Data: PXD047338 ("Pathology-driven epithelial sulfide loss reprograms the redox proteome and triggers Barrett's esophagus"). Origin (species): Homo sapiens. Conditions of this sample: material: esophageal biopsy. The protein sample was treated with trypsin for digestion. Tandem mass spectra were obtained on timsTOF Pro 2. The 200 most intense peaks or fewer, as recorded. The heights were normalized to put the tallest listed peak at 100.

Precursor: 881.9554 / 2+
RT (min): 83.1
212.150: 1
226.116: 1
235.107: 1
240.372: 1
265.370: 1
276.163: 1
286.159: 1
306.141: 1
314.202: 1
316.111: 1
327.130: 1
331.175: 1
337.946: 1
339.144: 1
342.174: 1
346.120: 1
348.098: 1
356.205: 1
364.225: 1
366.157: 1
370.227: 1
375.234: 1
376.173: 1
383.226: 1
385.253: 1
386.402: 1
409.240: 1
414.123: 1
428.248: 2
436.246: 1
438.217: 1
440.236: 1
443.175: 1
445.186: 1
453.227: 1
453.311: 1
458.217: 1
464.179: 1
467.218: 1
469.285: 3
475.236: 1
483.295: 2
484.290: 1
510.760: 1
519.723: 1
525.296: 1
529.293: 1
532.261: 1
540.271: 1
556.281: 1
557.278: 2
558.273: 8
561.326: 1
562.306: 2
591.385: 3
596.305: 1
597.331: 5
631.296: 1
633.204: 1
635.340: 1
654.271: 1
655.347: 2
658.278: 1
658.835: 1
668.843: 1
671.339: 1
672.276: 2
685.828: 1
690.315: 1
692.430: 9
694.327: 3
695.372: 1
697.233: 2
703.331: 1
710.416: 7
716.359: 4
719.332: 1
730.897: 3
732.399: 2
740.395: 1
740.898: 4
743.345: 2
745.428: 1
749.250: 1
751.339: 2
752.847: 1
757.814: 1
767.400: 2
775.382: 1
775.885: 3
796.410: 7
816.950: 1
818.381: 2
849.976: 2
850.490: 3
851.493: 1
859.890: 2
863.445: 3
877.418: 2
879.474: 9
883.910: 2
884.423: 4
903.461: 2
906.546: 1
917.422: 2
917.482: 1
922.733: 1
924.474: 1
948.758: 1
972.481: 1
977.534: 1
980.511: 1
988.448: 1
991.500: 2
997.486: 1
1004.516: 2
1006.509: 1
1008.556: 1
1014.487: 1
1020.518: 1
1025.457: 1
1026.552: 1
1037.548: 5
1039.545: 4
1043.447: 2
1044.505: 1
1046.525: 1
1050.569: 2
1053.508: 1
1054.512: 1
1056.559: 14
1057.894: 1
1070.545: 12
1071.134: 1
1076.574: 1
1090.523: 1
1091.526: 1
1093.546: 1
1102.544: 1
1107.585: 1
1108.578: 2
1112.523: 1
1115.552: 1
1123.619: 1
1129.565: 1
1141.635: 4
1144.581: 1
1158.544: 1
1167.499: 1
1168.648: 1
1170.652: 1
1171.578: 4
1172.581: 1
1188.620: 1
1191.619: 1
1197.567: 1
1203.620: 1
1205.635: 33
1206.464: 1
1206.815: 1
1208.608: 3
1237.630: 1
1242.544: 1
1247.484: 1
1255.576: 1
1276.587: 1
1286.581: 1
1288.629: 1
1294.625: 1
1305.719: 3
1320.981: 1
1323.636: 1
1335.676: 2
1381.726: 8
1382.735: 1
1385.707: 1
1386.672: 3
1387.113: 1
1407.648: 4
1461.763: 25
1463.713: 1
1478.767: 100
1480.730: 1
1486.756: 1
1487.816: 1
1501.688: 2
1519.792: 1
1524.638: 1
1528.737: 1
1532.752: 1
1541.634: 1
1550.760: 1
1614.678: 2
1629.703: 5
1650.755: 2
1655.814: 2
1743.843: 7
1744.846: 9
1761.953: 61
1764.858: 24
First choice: IVSQ[+0.9840]EPAGTPM[+15.9949]FLLSR (prob. 45%); alternatively something unlisted (prob. 55%)
Measured neutral mass: 1761.896 Da
Fragment ions: 375.234 y3 | 510.760 y9-NH3++ | 540.271 b5-H2O | 558.273 b5 | 658.835 y12-H2O++ | 775.885 y14++ | 879.474 y7 | 884.423 b9 | 980.511 y8 | 1020.518 y9-NH3 | 1037.548 y9 | 1108.578 y10 | 1141.635 y11-CH4SO | 1188.620 y11-NH3 | 1205.635 y11 | 1463.713 y13 | 1486.756 y14-CH4SO | 1532.752 y14-H2O | 1550.760 y14